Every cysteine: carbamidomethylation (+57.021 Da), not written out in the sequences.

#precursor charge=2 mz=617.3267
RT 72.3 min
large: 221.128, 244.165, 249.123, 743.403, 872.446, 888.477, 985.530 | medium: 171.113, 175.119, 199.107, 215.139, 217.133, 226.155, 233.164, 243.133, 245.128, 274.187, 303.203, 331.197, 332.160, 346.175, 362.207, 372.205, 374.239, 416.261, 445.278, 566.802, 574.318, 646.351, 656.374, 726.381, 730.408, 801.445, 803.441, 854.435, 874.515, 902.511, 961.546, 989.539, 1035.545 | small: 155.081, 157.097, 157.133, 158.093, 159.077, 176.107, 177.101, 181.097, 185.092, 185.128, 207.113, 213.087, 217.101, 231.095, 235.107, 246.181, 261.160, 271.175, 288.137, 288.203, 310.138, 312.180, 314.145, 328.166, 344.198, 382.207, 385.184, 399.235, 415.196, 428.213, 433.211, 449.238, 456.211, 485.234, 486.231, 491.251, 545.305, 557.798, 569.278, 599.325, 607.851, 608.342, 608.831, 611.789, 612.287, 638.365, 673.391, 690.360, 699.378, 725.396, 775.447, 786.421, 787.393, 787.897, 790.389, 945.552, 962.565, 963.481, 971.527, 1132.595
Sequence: TPFSAGVEAAGVK
Estimated probability: 0.99
Modifications: none; Molecular formula: C55H88N14O18; Precursor error: -1.0 ppm; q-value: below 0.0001; Protein: Dimethylsulfoniopropionate demethylase DmdA (dmdA, Q5LS57); Residues: 13-25; Organism: Ruegeria pomeroyi
Interpreted peaks: 171.11 = a2, 181.10 = b2-H2O, 199.11 = b2, 246.18 = y2, 303.20 = y3, 328.17 = b3-H2O, 332.16 = int(PFS), 346.18 = b3, 374.24 = y4, 415.20 = b4-H2O, 433.21 = b4, 445.28 = y5, 486.23 = b5-H2O, 557.80 = y12-H2O 2+, 566.80 = y12 2+, 574.32 = y6, 673.39 = y7, 730.41 = y8, 801.45 = y9, 888.48 = y10, 1035.55 = y11, 1132.60 = y12
Probable second peptide in the scan: TFIEPTEQIR (2+), giving 175.12 = y1, 249.12 = b2, 288.20 = y2, 362.21 = b3, 416.26 = y3, 491.25 = b4, 545.31 = y4, 646.35 = y5, 743.40 = y6, 872.45 = y7, 985.53 = y8

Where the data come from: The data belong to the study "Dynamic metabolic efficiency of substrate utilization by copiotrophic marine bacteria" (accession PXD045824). Organisms in this study: Alteromonas macleodii and Ruegeria pomeroyi DSS-3. Experimental condition: strain: DSS-3; material: cells; medium: acetate. Digestion was done with trypsin. Spectra from Orbitrap Fusion.